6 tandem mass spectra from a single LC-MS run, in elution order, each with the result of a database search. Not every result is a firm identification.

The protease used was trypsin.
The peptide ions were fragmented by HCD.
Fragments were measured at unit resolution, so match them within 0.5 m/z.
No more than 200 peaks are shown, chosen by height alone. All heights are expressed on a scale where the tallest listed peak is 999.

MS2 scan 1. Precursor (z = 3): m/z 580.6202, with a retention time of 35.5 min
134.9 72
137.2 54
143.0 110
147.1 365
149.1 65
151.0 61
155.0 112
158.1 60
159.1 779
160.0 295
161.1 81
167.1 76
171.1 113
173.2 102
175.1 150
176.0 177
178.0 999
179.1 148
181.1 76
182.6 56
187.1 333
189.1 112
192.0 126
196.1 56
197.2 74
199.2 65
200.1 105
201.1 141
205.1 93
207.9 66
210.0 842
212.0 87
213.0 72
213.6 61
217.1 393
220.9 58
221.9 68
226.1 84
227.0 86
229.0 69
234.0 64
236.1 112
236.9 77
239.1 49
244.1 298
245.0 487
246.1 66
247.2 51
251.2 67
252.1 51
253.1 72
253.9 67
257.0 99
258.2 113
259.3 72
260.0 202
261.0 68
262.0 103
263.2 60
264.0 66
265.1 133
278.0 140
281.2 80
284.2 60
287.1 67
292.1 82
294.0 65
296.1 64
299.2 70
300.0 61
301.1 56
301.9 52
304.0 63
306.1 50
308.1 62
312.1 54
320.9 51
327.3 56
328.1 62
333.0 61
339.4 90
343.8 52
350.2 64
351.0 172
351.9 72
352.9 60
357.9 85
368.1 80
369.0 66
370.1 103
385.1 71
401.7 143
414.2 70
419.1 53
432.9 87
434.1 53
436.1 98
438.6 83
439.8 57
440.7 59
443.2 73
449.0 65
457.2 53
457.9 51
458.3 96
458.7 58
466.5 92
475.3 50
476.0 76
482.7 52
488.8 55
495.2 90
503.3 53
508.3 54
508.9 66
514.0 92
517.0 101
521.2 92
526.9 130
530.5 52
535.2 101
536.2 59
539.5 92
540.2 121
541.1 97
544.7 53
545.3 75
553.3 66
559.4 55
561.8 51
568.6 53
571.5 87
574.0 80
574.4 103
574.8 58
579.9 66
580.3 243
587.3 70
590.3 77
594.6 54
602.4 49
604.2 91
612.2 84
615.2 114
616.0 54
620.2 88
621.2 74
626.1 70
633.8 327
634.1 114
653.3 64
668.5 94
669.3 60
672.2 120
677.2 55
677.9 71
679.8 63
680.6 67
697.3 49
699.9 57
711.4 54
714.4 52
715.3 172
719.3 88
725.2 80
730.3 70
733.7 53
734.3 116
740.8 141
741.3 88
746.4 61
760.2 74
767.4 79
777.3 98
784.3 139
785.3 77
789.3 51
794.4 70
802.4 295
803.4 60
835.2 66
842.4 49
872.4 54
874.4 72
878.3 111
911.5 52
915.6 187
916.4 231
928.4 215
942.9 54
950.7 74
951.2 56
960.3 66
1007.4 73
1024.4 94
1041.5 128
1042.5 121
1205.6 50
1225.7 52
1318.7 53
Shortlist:
1. SVAESPQLH(+57.02)EEESLK (0.65)
2. other (0.35)
What each peak is: 147.1 y1, 260.0 y2, 734.3 y6, 928.4 y7, 1041.5 y8, 521.2 y8^2, 633.8 y10^2, 777.3 y13^2, 187.1 b2, 258.2 b3, 740.8 b13^2, 458.3 y4-H2O, 159.1 a2

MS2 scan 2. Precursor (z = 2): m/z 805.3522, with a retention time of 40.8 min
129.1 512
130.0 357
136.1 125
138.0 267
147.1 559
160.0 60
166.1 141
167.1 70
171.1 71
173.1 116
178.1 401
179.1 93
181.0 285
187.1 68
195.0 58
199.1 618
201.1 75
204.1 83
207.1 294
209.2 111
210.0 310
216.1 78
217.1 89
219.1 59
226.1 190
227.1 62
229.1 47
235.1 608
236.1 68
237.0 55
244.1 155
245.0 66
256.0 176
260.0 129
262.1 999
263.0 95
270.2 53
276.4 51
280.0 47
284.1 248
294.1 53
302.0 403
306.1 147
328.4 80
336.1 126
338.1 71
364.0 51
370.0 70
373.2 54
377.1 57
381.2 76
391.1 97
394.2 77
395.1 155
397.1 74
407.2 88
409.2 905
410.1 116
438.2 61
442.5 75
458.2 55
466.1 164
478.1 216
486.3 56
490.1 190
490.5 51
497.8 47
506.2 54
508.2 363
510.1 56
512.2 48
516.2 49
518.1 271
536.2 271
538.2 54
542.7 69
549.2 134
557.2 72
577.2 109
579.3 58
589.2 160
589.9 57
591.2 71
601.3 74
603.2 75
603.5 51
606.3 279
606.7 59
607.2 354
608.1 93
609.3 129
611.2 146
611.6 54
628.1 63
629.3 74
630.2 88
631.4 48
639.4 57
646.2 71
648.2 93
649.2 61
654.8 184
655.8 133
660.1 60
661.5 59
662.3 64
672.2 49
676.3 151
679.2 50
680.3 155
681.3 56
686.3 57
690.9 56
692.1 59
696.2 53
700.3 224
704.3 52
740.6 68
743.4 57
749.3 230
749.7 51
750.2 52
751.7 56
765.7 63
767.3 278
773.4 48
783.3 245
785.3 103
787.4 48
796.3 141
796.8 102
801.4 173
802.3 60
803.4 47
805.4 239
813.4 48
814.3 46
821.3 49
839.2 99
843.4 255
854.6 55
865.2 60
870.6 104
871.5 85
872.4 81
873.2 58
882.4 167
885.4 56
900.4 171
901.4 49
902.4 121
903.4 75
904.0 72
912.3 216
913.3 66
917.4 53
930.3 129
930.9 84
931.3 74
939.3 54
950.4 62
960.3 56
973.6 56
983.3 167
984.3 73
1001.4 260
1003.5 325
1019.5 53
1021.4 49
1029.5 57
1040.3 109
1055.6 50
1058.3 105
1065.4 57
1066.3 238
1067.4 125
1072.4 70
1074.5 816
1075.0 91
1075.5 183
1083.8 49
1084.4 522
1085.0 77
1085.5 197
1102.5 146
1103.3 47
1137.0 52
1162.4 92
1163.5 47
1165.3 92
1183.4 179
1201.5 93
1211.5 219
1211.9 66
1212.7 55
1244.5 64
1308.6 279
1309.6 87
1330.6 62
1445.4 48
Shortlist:
1. E(+57.02)DPHAC(+57.02)YATVFDK (0.25)
2. (+57.02)-EDPHAC(+57.02)YATVFDK (0.25)
3. ED(+57.02)PHAC(+57.02)YATVFDK (0.20)
4. other (0.30)
Too few site-determining ions to place the modification firmly.
What each peak is, taking the likeliest candidate: 147.1 y1, 262.1 y2, 409.2 y3, 508.2 y4, 609.3 y5, 680.3 y6, 843.4 y7, 1003.5 y8, 1074.5 y9, 1211.5 y10, 606.3 y10^2, 1308.6 y11, 654.8 y11^2, 302.0 b2, 536.2 b4, 607.2 b5, 767.3 b6, 930.3 b7, 1001.4 b8, 1102.5 b9, 1201.5 b10, 129.1 y1-H2O, 244.1 y2-H2O, 662.3 y6-H2O, 284.1 b2-H2O, 381.2 b3-H2O, 518.1 b4-H2O, 589.2 b5-H2O, 749.3 b6-H2O, 912.3 b7-H2O, 983.3 b8-H2O, 1084.4 b9-H2O, 1183.4 b10-H2O, 1330.6 b11-H2O, 579.3 a5, 902.4 a7, 796.3 parent-H2O^2, 136.1 imm Y, 410.1 y3 M+1, 608.1 b5 M+1, 681.3 y6 M+1, 913.3 b7-H2O M+1, 984.3 b8-H2O M+1, 1103.3 b9 M+1, 1309.6 y11 M+1

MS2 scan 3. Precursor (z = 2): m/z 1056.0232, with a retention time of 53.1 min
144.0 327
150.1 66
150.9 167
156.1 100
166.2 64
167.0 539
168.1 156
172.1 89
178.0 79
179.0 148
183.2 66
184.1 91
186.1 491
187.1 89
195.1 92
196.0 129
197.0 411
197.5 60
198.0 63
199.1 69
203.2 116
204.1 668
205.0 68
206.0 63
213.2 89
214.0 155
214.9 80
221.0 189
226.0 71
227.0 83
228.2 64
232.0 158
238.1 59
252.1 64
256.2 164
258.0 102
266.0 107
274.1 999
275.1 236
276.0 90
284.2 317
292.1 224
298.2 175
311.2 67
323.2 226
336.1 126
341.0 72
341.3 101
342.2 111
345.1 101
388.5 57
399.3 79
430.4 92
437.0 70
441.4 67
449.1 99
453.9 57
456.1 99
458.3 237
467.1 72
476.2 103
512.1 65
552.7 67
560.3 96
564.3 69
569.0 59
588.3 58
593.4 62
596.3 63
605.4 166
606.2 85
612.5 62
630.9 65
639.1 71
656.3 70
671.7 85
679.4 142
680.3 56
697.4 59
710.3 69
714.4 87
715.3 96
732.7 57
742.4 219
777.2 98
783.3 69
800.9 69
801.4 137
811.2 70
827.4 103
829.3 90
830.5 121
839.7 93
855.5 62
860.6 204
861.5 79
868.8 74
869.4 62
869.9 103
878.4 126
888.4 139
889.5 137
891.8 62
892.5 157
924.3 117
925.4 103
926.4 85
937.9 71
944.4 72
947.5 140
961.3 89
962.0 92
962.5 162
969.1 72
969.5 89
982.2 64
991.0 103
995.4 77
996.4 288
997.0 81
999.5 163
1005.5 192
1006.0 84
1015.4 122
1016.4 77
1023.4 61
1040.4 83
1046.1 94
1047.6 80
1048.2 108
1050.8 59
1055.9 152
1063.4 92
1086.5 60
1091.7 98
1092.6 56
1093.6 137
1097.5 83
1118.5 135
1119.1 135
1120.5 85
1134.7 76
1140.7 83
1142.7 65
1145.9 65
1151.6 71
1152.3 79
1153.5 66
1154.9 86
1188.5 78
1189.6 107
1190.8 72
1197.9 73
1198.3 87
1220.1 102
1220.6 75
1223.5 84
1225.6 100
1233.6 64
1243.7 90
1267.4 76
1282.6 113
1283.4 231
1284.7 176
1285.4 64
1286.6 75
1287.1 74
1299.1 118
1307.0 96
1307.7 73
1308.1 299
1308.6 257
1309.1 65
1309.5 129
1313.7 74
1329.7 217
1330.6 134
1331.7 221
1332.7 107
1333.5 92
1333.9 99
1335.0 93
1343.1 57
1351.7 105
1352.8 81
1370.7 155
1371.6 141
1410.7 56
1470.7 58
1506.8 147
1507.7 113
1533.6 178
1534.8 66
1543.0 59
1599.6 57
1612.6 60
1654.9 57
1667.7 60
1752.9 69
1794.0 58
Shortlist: unidentified

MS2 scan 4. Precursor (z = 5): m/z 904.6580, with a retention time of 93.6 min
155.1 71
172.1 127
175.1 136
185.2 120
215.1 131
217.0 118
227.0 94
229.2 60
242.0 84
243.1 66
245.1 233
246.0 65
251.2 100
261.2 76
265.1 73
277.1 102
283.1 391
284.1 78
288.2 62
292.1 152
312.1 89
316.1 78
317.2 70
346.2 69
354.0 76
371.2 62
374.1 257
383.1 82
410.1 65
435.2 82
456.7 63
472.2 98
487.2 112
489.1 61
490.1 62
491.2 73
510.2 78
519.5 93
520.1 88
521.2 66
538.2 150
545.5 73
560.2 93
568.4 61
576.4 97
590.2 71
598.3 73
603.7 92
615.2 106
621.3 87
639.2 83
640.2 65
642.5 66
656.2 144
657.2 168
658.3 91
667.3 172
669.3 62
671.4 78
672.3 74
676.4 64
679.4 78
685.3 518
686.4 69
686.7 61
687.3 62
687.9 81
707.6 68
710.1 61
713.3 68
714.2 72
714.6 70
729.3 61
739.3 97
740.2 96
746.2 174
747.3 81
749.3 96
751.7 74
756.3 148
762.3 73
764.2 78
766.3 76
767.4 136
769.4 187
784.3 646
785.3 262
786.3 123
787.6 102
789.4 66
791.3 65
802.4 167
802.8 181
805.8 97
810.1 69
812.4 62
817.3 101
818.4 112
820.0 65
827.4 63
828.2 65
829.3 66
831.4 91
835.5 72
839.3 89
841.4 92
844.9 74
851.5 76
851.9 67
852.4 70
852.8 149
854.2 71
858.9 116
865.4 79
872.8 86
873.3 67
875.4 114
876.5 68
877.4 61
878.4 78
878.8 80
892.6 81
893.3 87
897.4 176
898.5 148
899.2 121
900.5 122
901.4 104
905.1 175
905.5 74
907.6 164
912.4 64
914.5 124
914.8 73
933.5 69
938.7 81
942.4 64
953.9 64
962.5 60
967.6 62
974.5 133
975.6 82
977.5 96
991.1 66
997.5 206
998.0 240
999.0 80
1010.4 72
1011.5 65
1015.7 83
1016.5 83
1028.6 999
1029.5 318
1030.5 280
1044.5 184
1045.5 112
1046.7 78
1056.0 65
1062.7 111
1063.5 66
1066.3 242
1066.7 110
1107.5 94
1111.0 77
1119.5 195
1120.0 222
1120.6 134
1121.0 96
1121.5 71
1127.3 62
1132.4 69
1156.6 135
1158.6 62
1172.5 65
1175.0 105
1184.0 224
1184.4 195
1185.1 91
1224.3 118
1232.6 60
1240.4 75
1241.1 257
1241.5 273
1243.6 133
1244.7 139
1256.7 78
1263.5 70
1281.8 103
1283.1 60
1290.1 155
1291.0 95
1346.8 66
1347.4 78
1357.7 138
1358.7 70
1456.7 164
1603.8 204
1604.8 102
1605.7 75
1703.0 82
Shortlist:
1. LHTDAFVPGQPFELQFLVLENEYQ(+0.98)VFVNSKPIC(+57.02)QFAHR (0.45)
2. LHTDAFVPGQPFELQFLVLEN(+0.98)EYQVFVNSKPIC(+57.02)QFAHR (0.40)
3. other (0.15)
Too few site-determining ions to place the modification firmly.
What each peak is, taking the likeliest candidate: 175.1 y1, 312.1 y2, 383.1 y3, 818.4 y6, 1028.6 y8, 1156.6 y9, 1243.6 y10, 1357.7 y11, 1456.7 y12, 1603.8 y13, 1703.0 y14, 1062.7 y17^2, 1184.0 y19^2, 1290.1 y21^2, 1346.8 y22^2, 251.2 b2, 538.2 b5, 685.3 b6, 784.3 b7, 1066.3 b10, 520.1 b5-H2O, 667.3 b6-H2O, 914.5 b16^2 or y7-NH3, 686.4 b6 M+1, 785.3 b7 M+1, 1029.5 y8 M+1, 1358.7 y11 M+1, 1604.8 y13 M+1

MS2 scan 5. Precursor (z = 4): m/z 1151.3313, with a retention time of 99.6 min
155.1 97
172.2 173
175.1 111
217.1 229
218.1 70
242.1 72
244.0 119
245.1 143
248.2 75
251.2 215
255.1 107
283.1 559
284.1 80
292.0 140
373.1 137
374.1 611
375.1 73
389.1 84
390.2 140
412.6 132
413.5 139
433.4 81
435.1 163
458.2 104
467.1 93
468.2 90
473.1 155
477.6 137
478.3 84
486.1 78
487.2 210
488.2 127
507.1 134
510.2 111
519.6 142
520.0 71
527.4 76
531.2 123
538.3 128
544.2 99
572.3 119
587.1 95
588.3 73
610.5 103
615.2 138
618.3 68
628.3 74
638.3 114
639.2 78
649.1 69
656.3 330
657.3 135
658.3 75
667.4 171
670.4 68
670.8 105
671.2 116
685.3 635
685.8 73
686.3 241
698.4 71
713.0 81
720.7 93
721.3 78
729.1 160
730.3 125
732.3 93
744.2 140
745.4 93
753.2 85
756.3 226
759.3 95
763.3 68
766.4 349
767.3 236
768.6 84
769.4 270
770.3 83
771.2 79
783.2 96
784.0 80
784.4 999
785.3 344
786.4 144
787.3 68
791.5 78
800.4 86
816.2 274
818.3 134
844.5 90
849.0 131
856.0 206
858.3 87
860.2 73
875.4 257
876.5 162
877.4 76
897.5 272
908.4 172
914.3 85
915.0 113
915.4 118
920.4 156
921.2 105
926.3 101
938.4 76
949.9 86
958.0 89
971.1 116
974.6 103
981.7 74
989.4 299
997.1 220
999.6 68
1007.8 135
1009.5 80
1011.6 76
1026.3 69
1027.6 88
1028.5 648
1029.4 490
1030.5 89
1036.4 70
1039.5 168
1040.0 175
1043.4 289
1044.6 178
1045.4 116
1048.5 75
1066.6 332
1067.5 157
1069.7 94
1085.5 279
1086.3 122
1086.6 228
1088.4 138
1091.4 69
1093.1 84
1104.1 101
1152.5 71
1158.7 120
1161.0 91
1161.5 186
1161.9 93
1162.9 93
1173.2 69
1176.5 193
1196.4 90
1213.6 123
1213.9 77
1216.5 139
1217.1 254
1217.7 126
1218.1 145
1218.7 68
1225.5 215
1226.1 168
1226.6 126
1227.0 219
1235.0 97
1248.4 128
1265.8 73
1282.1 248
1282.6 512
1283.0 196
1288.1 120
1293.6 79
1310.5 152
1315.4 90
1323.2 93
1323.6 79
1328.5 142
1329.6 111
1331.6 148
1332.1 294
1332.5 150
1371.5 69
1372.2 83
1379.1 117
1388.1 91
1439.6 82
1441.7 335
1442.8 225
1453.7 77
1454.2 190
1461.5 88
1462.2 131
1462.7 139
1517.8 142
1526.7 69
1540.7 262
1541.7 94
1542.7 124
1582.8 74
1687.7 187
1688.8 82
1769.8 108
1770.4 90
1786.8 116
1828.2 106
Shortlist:
1. LHTDAFVPGQPFELQFLVLENEYQVFVNNKPIC(+57.02)QFAH(+57.02)R (0.45)
2. LHTDAFVPGQPFELQFLVLENEYQVFVNNK(+57.02)PIC(+57.02)QFAHR (0.25)
3. other (0.30)
Too few site-determining ions to place the modification firmly.
What each peak is, taking the likeliest candidate: 175.1 y1, 875.4 y6, 1085.5 y8, 1213.6 y9, 1441.7 y11, 721.3 y11^2, 1540.7 y12, 1225.5 y19^2, 1282.6 y20^2, 1331.6 y21^2, 251.2 b2, 538.3 b5, 685.3 b6, 784.4 b7, 938.4 b9, 1066.6 b10, 971.1 b17^2, 698.4 y5-NH3, 858.3 y6-NH3, 667.4 b6-H2O, 766.4 b7-H2O, 1048.5 b10-H2O, 1293.6 b12-NH3, 785.3 b7 M+1, 876.5 y6 M+1, 1442.8 y11 M+1, 1541.7 y12 M+1

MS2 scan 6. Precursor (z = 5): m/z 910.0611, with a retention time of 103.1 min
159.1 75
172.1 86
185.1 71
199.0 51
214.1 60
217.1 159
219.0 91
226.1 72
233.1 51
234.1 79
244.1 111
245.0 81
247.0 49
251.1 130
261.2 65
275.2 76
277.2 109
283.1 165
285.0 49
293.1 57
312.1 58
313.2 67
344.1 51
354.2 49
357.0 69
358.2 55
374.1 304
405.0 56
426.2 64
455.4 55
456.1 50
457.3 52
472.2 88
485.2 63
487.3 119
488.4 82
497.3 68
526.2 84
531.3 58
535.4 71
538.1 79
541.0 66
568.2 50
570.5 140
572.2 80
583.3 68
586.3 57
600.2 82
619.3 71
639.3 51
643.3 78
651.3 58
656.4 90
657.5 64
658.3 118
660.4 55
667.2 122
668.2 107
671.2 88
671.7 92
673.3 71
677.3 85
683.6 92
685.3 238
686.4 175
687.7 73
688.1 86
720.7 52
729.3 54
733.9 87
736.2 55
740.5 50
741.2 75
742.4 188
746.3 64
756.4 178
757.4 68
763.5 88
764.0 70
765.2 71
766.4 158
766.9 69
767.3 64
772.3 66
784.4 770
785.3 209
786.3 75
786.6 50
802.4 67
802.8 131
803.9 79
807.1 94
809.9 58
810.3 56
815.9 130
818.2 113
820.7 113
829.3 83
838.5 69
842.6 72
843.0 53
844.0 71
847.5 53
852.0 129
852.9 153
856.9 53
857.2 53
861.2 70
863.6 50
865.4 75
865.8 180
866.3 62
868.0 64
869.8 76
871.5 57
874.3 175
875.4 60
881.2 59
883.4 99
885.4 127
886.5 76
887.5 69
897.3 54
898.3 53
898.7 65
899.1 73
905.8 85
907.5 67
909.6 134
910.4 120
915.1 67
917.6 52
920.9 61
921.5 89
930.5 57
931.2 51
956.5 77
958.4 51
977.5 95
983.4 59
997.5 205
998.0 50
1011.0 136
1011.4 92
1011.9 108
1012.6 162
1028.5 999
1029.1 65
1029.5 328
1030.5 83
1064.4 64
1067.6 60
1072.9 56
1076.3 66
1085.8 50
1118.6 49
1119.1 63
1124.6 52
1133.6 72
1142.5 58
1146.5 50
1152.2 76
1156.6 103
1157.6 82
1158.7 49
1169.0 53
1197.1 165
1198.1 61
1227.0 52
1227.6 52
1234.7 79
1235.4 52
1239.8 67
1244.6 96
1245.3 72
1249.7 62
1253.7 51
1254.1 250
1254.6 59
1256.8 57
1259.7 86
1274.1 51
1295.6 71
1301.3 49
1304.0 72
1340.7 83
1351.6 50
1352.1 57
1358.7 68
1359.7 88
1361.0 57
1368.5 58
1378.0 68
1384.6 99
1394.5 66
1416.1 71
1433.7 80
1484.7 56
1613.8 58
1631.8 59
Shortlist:
1. LHTDAFVPGQPFELQFLVLENEYQVFVNNKPIC(+57.02)QFAHR selected as M+1 (0.50)
2. LHTDAFVPGQPFELQFLVLEN(+0.98)EYQVFVNNKPIC(+57.02)QFAHR (0.15)
3. LHTDAFVPGQ(+0.98)PFELQFLVLENEYQVFVNNKPIC(+57.02)QFAHR (0.10)
4. LHTDAFVPGQPFELQ(+0.98)FLVLENEYQVFVNNKPIC(+57.02)QFAHR (0.05)
5. other (0.20)
What each peak is, taking the likeliest candidate: 312.1 y2, 658.3 y5, 818.2 y6, 1028.5 y8, 1156.6 y9, 1384.6 y11, 742.4 y12^2, 815.9 y13^2, 1011.0 y16^2, 1197.1 y19^2, 1359.7 y22^2, 1433.7 y23^2, 251.1 b2, 685.3 b6, 784.4 b7, 667.2 b6-H2O, 766.4 b7-H2O, 756.4 a7, 1254.1 y20^2 or b22-H2O^2, 785.3 b7 M+1, 1157.6 y9 M+1